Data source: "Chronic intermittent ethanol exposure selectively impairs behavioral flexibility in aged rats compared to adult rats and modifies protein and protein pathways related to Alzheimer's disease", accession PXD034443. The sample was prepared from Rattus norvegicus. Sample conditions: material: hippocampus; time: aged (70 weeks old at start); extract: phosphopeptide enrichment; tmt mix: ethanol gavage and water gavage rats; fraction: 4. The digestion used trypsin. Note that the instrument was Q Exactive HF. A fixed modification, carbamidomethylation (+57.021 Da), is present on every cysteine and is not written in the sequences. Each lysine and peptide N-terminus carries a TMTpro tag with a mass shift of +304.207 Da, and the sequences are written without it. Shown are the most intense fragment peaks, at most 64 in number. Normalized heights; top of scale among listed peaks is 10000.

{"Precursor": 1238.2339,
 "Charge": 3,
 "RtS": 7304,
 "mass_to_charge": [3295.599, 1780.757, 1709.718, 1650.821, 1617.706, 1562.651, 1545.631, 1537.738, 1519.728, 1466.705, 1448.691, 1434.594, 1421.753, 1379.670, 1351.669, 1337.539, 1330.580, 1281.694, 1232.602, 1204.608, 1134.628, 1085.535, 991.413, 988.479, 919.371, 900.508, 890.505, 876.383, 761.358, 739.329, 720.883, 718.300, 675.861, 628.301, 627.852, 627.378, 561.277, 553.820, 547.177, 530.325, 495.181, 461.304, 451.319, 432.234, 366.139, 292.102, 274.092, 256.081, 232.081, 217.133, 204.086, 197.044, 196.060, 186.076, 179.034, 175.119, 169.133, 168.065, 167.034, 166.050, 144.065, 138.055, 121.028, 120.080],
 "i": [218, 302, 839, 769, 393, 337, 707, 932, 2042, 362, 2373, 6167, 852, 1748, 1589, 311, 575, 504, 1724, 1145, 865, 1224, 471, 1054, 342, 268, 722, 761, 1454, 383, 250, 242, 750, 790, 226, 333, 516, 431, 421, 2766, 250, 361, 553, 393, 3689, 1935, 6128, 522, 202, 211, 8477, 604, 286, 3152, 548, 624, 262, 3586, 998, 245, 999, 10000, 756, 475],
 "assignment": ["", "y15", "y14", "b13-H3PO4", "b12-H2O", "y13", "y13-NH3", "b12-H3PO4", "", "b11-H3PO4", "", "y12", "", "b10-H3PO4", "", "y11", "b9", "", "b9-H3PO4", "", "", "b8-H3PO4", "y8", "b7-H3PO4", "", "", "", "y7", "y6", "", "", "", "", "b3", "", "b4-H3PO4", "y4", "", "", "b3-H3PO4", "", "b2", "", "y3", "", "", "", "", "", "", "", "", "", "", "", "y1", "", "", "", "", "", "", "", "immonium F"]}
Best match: GVS(ph)PPPS(ph)PFFSAILAAFQPVSCDDAEEAWR (almost certain, 99%)
Mods: phosphorylation on S3 and phosphorylation on S7
Chemical formula: C156[13C]7H241N37[15N]2O54P2S
Theoretical neutral mass: 3711.6683 Da
Protein: FRY microtubule binding protein (Fry, A0A096MKB4)
Protein positions: 2699-2728
Order not fixed by the main ion series: G1-V2, P4-F9, F10-A15, V20-C22, A25-E26, A28-W29